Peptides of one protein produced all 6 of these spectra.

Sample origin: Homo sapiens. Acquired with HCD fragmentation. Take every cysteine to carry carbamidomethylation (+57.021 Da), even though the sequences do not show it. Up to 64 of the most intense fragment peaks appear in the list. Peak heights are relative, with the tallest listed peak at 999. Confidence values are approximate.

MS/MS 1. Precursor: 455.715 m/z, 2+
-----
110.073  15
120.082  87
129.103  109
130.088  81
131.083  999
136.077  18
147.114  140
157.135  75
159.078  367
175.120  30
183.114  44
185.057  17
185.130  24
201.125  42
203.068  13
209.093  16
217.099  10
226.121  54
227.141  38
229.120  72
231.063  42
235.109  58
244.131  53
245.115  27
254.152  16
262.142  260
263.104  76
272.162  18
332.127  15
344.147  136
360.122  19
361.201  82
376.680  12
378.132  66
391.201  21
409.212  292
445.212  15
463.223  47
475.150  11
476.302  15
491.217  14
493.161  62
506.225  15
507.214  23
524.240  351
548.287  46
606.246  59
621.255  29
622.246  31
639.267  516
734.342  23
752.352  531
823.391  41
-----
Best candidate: SALDDFDK 99%
Assignments: 131.08 a2, 752.35 y6, 639.27 y5, 159.08 b2, 524.24 y4, 409.21 y3, 262.14 y2, 147.11 y1, 344.15 internal-LDD, 129.10 y1-H2O, 120.08 immonium F, 130.09 y1-NH3, 263.10 internal-DF, 157.14 internal-AL-CO, 229.12 internal-LD, 378.13 internal-DDF, 493.16 internal-DDFD, 235.11 internal-DF-CO, 244.13 y2-H2O, 231.06 internal-DD, 201.13 internal-LD-CO, 823.39 y7, 622.25 y5-NH3, 621.26 y5-H2O, 245.12 y2-NH3, 185.13 internal-AL, 507.21 y4-NH3, 734.34 y6-H2O, 391.20 y3-H2O, 272.16 b3, 254.15 b3-H2O, 506.23 y4-H2O, 491.22 internal-LDDF, 203.07 internal-DD-CO, 376.68 y6^2

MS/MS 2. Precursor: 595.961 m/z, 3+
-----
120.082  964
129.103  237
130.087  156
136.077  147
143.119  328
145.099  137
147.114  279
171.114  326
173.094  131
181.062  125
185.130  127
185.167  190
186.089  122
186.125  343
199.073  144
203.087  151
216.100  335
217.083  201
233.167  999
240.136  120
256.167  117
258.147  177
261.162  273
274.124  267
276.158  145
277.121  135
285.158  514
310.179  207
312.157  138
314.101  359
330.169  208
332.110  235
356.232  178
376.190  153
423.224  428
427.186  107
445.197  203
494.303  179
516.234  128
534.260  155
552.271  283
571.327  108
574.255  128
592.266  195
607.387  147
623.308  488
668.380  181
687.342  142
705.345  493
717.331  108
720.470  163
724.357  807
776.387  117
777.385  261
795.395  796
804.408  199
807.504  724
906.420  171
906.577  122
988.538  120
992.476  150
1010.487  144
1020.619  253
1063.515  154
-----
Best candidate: LFDSELASQATAEFEK 99%
Assignments: 233.17 a2, 120.08 immonium F, 724.36 y6, 795.40 y7, 705.35 b6, 623.31 y5, 423.22 y3, 314.10 internal-DSE-H2O, 216.10 internal-SQ, 552.27 y4, 147.11 y1, 261.16 b2, 777.39 y7-H2O, 129.10 y1-H2O, 332.11 internal-DSE, 330.17 internal-SEL, 445.20 internal-DSEL, 217.08 internal-SE, 592.27 b5, 258.15 y2-H2O, 906.42 y8-NH3, 130.09 y1-NH3, 534.26 y4-H2O, 1063.52 y10-H2O, 376.19 b3, 992.48 y9-H2O, 276.16 y2, 1010.49 y9, 199.07 internal-SE-H2O, 687.34 b6-H2O, 312.16 y5^2, 145.10 internal-AT-CO, 277.12 internal-EF, 173.09 internal-AT, 574.26 b5-H2O, 185.13 internal-LA, 776.39 b7

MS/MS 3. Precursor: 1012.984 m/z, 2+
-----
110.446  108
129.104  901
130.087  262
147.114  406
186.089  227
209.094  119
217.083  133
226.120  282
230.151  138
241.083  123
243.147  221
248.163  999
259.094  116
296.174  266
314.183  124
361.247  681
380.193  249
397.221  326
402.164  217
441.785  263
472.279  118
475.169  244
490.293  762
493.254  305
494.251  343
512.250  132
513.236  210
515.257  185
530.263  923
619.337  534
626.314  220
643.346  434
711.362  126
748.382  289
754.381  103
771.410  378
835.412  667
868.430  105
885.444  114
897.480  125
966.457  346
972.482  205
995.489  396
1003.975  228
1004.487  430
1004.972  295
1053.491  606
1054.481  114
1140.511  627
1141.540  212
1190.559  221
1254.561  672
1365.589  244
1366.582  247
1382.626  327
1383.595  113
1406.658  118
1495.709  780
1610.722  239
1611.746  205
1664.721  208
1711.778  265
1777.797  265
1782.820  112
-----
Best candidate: KNATDLQNSSMSEEELTK 99%
Assignments: 248.16 y2, 530.26 b5, 129.10 y1-H2O, 1495.71 y13, 490.29 y4, 361.25 y3, 1254.56 y11, 835.41 y7, 1140.51 y10, 1053.49 y9, 619.34 y5, 643.35 b6, 1004.49 prec-NH3^2, 147.11 y1, 771.41 b7, 966.46 y8, 1382.63 y12, 397.22 b4-H2O, 748.38 y6, 226.12 b2-NH3, 296.17 b3-H2O, 1711.78 y15, 1777.80 b16, 130.09 y1-NH3, 1366.58 y12-NH3 iso1, 475.17 internal-SEEE, 1365.59 y12-NH3, 1610.72 y14, 1003.98 prec-H2O^2, 186.09 internal-NA, 243.15 b2, 1190.56 b11, 626.31 b6-NH3, 402.16 internal-NATD, 513.24 b5-NH3, 1664.72 b15, 972.48 b9, 230.15 y2-H2O, 217.08 internal-TD, 512.25 b5-H2O, 314.18 b3, 241.08 internal-EE-H2O, 1406.66 b13, 472.28 y4-H2O, 259.09 internal-EE, 885.44 b8, 1782.82 y16, 868.43 b8-NH3, 754.38 b7-NH3

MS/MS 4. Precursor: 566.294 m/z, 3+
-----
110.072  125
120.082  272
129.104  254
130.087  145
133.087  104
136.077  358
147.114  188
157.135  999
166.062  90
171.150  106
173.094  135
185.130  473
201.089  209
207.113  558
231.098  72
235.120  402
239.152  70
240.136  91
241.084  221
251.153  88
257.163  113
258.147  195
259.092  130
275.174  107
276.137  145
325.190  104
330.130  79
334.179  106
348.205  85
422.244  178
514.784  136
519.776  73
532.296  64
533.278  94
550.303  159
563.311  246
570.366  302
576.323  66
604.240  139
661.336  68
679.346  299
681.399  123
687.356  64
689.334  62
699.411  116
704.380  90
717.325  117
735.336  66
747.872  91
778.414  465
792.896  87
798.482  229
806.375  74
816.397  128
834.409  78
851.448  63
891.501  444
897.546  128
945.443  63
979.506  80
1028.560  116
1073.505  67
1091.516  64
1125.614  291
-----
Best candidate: LAEEEPHLVEQFQK 99%
Assignments: 157.14 a2, 185.13 b2, 778.41 y6, 891.50 y7, 235.12 internal-PH, 679.35 y5, 1125.61 y9, 120.08 immonium F, 129.10 y1-H2O, 563.31 y9^2, 241.08 internal-EE-H2O, 201.09 internal-AE, 258.15 y2-NH3, 147.11 y1, 422.24 y3, 550.30 y4, 130.09 y1-NH3, 276.14 internal-QF, 514.78 y8^2, 173.09 internal-AE-CO, 259.09 internal-EE, 110.07 immonium H, 1028.56 y8, 257.16 y2-H2O, 275.17 y2, 533.28 y4-NH3, 747.87 y12-H2O^2, 704.38 internal-PHLVEQ, 251.15 internal-HL, 348.21 internal-PHL, 330.13 internal-AEE, 806.38 b7, 231.10 internal-EE-CO, 661.34 y5-H2O, 532.30 y4-H2O

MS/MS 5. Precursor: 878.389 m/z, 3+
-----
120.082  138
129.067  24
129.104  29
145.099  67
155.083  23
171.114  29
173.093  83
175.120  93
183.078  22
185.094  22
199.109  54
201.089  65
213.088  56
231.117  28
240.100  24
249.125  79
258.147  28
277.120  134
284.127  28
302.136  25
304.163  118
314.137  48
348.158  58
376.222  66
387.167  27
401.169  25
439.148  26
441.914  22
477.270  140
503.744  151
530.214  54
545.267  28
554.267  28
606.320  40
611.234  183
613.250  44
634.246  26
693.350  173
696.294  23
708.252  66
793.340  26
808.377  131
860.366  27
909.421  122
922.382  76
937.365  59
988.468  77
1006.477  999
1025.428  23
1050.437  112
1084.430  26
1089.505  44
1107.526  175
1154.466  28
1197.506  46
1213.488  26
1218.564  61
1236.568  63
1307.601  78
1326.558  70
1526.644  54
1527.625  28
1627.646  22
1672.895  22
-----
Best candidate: VMCKICEQ(deam)FEAETPTDSETTQK 99%
Assignments: 1006.48 y9, 1107.53 y10, 693.35 y6, 503.74 y9^2, 477.27 y4, 120.08 immonium F, 277.12 internal-Q(deam)F, 808.38 y7, 909.42 y8, 1050.44 b8, 173.09 internal-EA-CO, 249.13 internal-Q(deam)F-CO, 1307.60 y12, 988.47 y9-H2O, 1326.56 b10, 376.22 y3, 201.09 internal-EA, 1236.57 y11, 1218.56 y11-H2O, 348.16 internal-FEA, 530.21 internal-PTDSE, 1526.64 b12, 199.11 internal-TP, 314.14 internal-PTD, 1197.51 b9, 1089.51 y10-H2O, 606.32 y5, 171.11 internal-TP-CO, 129.10 y1-H2O, 545.27 y10-H2O^2, 258.15 y2-NH3, 284.13 internal-AET-H2O, 554.27 y10^2, 231.12 b2, 302.14 internal-AET, 401.17 internal-PTDS, 183.08 internal-EA-H2O

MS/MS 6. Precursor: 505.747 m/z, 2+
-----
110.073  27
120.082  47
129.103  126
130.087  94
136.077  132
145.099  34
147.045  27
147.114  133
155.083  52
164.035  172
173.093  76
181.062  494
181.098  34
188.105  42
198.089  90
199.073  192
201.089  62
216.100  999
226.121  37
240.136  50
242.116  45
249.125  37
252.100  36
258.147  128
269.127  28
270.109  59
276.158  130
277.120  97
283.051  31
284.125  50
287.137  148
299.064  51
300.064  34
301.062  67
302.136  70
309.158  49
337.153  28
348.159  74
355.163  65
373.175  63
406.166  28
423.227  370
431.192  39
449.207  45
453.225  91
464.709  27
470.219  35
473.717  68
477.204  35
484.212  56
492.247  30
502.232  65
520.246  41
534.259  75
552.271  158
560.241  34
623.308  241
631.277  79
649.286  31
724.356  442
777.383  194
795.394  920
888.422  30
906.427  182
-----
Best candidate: SQATAEFEK 99%
Assignments: 216.10 b2, 795.39 y7, 724.36 y6, 423.23 y3, 623.31 y5, 777.38 y7-H2O, 199.07 b2-NH3, 906.43 y8-NH3, 552.27 y4, 287.14 b3, 147.11 y1, 276.16 y2, 258.15 y2-H2O, 129.10 y1-H2O, 277.12 internal-EF, 130.09 y1-NH3, 453.23 y8-H2O^2, 198.09 b2-H2O, 173.09 internal-AT, 534.26 y4-H2O, 348.16 internal-AEF, 302.14 internal-TAE, 373.18 internal-ATAE, 201.09 internal-AE, 270.11 b3-NH3, 155.08 internal-AT-H2O, 284.13 internal-TAE-H2O, 120.08 immonium F, 449.21 internal-TAEF, 188.11 a2, 249.13 internal-EF-CO, 477.20 internal-AEFE, 145.10 internal-AT-CO, 406.17 internal-EFE, 269.13 b3-H2O

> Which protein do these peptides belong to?
Peroxisomal biogenesis factor 19 (PEX19, P40855).

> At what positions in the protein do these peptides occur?
SALDDFDK (24-31), LFDSELASQATAEFEK (74-89), SQATAEFEK (81-89), LAEEEPHLVEQFQK (94-107), KNATDLQNSSMSEEELTK (138-155), VMCKICEQFEAETPTDSETTQK (224-245).

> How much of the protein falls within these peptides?
They cover 26% of the protein, 78 of its 299 residues.